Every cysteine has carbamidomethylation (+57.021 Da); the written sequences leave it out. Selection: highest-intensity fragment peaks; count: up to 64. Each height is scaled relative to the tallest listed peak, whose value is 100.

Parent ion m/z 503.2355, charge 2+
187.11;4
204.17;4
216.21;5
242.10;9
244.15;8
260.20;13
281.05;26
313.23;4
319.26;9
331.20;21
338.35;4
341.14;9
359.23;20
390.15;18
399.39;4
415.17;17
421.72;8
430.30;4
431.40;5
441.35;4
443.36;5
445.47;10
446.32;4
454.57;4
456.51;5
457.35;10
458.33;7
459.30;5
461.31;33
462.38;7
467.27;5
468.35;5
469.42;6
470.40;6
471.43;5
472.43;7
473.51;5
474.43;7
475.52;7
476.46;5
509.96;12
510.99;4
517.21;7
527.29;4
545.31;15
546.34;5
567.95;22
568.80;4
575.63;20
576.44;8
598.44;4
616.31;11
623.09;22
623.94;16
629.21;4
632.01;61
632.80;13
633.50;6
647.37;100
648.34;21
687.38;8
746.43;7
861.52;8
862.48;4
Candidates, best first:
#1 GSDVWAADGK (high)
Formula: C43H64N12O16
Mass error: +0.1 ppm
Intensity explained: 45%
Source protein: Putative cytochrome c oxidase VIII (COX VIII) (C3747_141g14, A0A2V2V4Y0)
Protein's organism: Trypanosoma cruzi
Measured neutral mass: 1004.456 Da
Residues the ladder does not order: G1-S2, G9-K10
Peak annotations:
- 204.17: y2
- 242.10: b3-H2O
- 260.20: b3
- 319.26: y3
- 331.20: a4
- 341.14: b4-H2O
- 359.23: b4
- 390.15: y4
- 443.36: y5-H2O
- 461.31: y5
- 462.38: y5 isotope
- 527.29: b5-H2O
- 545.31: b5
- 546.34: b5 isotope
- 616.31: b6
- 647.37: y6
- 648.34: y6 isotope
- 687.38: b7
- 746.43: y7
- 861.52: y8
- 862.48: y8 isotope

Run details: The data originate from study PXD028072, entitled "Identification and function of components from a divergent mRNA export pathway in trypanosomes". The sample was taken from Trypanosoma cruzi Dm28c. Recorded for this sample: strain: Dm28c; genotype: wild type. Proteolytic enzyme: trypsin. Data acquired on LTQ Orbitrap XL ETD. The fragment scans are low resolution (about ±0.5 m/z).